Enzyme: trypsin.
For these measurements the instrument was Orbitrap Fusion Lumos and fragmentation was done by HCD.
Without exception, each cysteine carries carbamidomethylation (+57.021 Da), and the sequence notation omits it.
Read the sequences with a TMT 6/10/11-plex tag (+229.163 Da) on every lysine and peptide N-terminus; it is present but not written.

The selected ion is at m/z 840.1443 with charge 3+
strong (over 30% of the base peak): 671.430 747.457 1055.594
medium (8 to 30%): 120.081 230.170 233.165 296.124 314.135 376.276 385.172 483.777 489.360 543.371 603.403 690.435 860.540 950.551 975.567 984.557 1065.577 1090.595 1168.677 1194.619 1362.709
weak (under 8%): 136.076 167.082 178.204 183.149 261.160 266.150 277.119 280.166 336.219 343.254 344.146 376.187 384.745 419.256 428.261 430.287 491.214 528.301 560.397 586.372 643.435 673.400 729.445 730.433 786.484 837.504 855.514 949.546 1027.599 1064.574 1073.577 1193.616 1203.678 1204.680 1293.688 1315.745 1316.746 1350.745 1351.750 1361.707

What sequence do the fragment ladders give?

The precursor has m/z 840.1443 and charge 3+, which gives a neutral mass of 2517.411 Da.

y series, C-terminal residue first, counted from water plus a proton (19.018):
y1 376.276: +357.258 = K(+229.16)
y2 489.360: +113.084 = L/I
y3 603.403: +114.043 = N
y4 690.435: +87.032 = S
y5 747.457: +57.022 = G
y6 860.540: +113.083 = L/I
y7 975.567: +115.027 = D
y8 1090.595: +115.028 = D
y9 1203.678: +113.083 = L/I
y10 1350.745: +147.067 = F
Spacing between the final y ion and MH+: 1167.67 = a gap, not read here

b series, read from the N-terminus, beginning at a proton (1.007):
b1 343.254: +342.247 = L/I with the terminal +229.16
b2 430.287: +87.033 = S
b3 543.371: +113.084 = L/I
b4 671.430: +128.059 = Q
b6 855.514: +184.084 = a mass that would fit P + S
b7 984.557: +129.043 = E
b8 1055.594: +71.037 = A
b9 1168.677: +113.083 = L/I
b10 1315.745: +147.068 = F

These singly charged ions give only part of the sequence: LSLQ[gap 184.084]EALFLDDLGSNLK. Leu and Ile weigh the same, so both are written L.

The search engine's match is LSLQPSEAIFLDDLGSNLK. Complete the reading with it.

- PS: calculated 184.085, observed 184.084
Calculated mass 2517.410 Da; observed 2517.411 Da.

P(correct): 99%
Identified fragments:
immonium F: 120.081
intact tag: 230.170
int. IF-28: 233.165
int. IF: 261.160
int. PSE-18: 296.124
int. PSE: 314.135
b1: 343.254
int. LDD: 344.146
int. FLD: 376.187
y1: 376.276
int. PSEA: 385.172
b2: 430.287
y2: 489.360
int. FLDD: 491.214
b3: 543.371
y3-17: 586.372
y3: 603.403
a4: 643.435
b4: 671.430
y4: 690.435
y5-18: 729.445
y5-17: 730.433
y5: 747.457
b6-18: 837.504
b6: 855.514
y6: 860.540
y7: 975.567
b7: 984.557
a8: 1027.599
b8: 1055.594
y8-17: 1073.577
y8: 1090.595
b9: 1168.677
y9: 1203.678
y9 isotope: 1204.680
b10: 1315.745
b10 isotope: 1316.746
y10: 1350.745
y10 isotope: 1351.750